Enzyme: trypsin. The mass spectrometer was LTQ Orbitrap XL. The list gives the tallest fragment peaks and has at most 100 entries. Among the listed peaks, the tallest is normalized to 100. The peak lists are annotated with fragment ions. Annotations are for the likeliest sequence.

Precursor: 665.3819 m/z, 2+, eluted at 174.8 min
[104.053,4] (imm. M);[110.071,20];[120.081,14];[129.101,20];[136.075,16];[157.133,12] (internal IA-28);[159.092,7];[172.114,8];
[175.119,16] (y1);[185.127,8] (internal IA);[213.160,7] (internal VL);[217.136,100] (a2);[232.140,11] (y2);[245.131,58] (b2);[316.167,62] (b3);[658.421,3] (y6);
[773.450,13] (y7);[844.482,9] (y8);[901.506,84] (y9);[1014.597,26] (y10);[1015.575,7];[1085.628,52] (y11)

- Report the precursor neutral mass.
  1328.749 Da, which is the difference m/z − 1.00728 multiplied by 2.

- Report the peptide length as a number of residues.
  Length: 13 residues.

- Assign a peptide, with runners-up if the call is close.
  MIALGADTVLIGR
Estimated confidence: secure